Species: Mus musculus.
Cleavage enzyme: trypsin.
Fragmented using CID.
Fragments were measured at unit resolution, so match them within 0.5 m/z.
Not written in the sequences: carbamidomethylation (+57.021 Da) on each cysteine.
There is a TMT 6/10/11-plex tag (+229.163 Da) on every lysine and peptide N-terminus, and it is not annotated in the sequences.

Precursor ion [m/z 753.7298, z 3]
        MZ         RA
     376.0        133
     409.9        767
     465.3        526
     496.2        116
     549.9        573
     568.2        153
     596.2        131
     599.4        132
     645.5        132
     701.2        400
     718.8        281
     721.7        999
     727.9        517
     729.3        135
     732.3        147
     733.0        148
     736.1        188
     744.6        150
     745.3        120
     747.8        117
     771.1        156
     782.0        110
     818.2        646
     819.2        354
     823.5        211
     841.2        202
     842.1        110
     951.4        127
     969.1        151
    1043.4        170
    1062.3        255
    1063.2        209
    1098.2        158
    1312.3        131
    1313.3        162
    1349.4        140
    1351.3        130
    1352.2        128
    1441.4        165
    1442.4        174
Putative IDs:
1. AGPLCLQEVDEPPQHALR	high, 99%
Mods: only the fixed ones; Formula: C95[13C]4H160N27[15N]O30S; Monoisotopic mass: 2258.1680 Da; Precursor error: -0.2 ppm; Explained intensity: 65%; Backbone bonds with an ion: 11 of 17; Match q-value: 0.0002; Protein match: Phosphatidylethanolamine-binding protein 1 (Pebp1, P70296); Organism: Mus musculus; Measured neutral mass: 2258.168 Da; Cleavage: one end was not made by the enzyme; Order not fixed by the main ion series: A1-G2, P3-L4, P12-Q14, H15-L17
Annotated peaks: b11^2 at 721.7, y7^2 at 409.9, y7 at 818.2, b8^2 or b4-H2O at 549.9, b5 at 727.9, y7+i at 819.2, y9 at 1062.3, y9+i at 1063.2, b6 at 841.2, b11+i at 1442.4, b17^2 at 1043.4, b11 at 1441.4, b8 at 1098.2, b4 at 568.2, b7 at 969.1, b9^2 at 599.4, y11^2 at 645.5, b10 at 1312.3, y16^2 at 951.4, precursor-H2O^3 at 747.8, y4 at 496.2, b6+i at 842.1